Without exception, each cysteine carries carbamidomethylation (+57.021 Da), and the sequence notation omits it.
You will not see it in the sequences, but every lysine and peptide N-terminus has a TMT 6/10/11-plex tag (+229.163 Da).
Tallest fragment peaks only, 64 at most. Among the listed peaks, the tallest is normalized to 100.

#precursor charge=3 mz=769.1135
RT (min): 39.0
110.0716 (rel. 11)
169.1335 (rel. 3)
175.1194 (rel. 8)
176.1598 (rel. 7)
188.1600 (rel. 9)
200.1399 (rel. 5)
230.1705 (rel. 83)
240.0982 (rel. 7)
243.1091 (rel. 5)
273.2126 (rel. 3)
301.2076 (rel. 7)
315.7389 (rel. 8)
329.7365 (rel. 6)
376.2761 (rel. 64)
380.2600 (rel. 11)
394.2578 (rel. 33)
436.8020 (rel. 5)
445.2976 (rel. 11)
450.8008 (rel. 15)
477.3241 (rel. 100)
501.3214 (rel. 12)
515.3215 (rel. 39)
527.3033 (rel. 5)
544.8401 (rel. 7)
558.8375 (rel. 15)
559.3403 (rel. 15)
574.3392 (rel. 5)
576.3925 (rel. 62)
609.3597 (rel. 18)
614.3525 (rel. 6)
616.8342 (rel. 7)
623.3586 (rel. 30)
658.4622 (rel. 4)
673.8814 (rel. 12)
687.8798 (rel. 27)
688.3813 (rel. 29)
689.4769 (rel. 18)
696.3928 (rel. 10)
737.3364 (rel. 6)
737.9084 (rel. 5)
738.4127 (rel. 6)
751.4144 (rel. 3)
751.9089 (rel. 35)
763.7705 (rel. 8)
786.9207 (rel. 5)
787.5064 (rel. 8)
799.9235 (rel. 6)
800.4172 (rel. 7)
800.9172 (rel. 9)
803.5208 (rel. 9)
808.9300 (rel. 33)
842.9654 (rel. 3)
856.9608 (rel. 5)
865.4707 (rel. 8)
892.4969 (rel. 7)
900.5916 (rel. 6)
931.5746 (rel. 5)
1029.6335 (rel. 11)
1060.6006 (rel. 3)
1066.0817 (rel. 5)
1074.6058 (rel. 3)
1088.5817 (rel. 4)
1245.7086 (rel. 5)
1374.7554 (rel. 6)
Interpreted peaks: 477.32: y2 | 230.17: tag ion | 376.28: y1 | 576.39: y3 | 515.32: b5++ | 751.91: b9++ | 394.26: b3++ | 808.93: b10++ | 623.36: b7++ | 688.38: b8++ iso1 | 687.88: b8++ | 689.48: y4 | 559.34: b6++ iso1 | 558.84: b6++ | 450.80: b4++ | 1029.63: b5 | 803.52: y5 | 800.92: b10-NH3++ iso1 | 787.51: b3 | 865.47: b11++ | 800.42: b10-NH3++ | 301.21: b1 | 799.92: b10-H2O++ | 900.59: b4 | 329.74: b2++ | 1374.76: b8 | 614.35: b7-H2O++ | 243.11: internal QN | 931.57: y6 | 1245.71: b7 | 856.96: b11-NH3++ | 658.46: b2 | 273.21: a1
Hits:
* AKEIESEEQNLVTK (0.99)
PTMs: only the fixed ones
Calculated mass: 2304.3145 Da
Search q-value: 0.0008
Protein's organism: Mus musculus

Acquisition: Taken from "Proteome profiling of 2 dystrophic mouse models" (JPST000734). The sample was taken from Mus musculus. Digestion was done with trypsin. Measured on Q Exactive (HCD).